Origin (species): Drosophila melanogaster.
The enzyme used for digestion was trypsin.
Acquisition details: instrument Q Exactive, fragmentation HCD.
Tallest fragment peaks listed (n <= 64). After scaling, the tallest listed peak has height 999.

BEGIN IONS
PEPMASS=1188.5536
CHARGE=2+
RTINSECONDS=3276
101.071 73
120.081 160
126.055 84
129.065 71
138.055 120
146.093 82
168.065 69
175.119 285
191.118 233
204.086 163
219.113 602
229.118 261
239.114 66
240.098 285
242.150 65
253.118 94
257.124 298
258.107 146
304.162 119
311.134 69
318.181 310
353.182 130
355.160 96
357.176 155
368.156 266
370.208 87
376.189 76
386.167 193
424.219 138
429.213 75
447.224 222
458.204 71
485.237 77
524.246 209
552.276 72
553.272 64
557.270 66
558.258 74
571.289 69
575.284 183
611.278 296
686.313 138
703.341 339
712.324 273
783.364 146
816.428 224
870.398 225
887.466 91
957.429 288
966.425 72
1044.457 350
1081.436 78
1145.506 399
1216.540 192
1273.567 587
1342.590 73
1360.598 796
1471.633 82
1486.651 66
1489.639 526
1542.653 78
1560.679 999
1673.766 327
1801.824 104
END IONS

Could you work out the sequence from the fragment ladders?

The precursor is at m/z 1188.5536, its charge is 2+, and its neutral mass is 2375.093 Da.

Series: y; read from: C-terminus; start: water plus a proton (19.018):
y1 175.119: +156.101 = R
y2 304.162: +129.043 = E
y4 524.246: +220.084 = a gap (could be G + Y, in either order)
y5 611.278: +87.032 = S
y6 712.324: +101.046 = T
y7 783.364: +71.040 = A
y8 870.398: +87.034 = S
y9 957.429: +87.031 = S
y10 1044.457: +87.028 = S
y11 1145.506: +101.049 = T
y12 1216.540: +71.034 = A
y13 1273.567: +57.027 = G
y14 1360.598: +87.031 = S
y15 1489.639: +129.041 = E
y16 1560.679: +71.040 = A
y17 1673.766: +113.087 = L/I
y18 1801.824: +128.058 = Q
Subtracting the last y ion from MH+: 574.28 = an unresolved gap

b ladder from the N-terminus, baseline proton = 1.007:
b2 219.113: +218.106 = a gap (could be A + F, in either order)
b3 318.181: +99.068 = V
b4 447.224: +129.043 = E
b5 575.284: +128.060 = Q
b6 703.341: +128.057 = Q
b7 816.428: +113.087 = L/I
b8 887.466: +71.038 = A

Partial sequence: <gap 218.106>VEQQLAESGATSSSATS<gap 220.084>ER. Any L could be I.

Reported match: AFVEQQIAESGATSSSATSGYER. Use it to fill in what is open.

- AF: calculated 218.106, observed 218.106
- GY: calculated 220.085, observed 220.084
Calculated mass 2375.088 Da; observed 2375.093 Da.

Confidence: 99%
Peak identities: 101.071: immonium Q | 120.081: immonium F | 129.065: GA internal | 175.119: y1 | 191.118: a2 | 219.113: b2 | 229.118: VE internal | 240.098: EQ-18 internal | 242.150: QI internal | 257.124: QQ internal | 258.107: EQ internal | 304.162: y2 | 318.181: b3 | 357.176: VEQ internal | 368.156: EQQ-18 internal | 370.208: QQI internal | 376.189: FVE internal | 386.167: EQQ internal | 429.213: b4-18 | 447.224: b4 | 485.237: VEQQ internal | 524.246: y4 | 557.270: b5-18 | 558.258: b5-17 | 575.284: b5 | 611.278: y5 | 686.313: b6-17 | 703.341: b6 | 712.324: y6 | 783.364: y7 | 816.428: b7 | 870.398: y8 | 887.466: b8 | 957.429: y9 | 1044.457: y10 | 1145.506: y11 | 1216.540: y12 | 1273.567: y13 | 1342.590: y14-18 | 1360.598: y14 | 1471.633: y15-18 | 1489.639: y15 | 1560.679: y16 | 1673.766: y17 | 1801.824: y18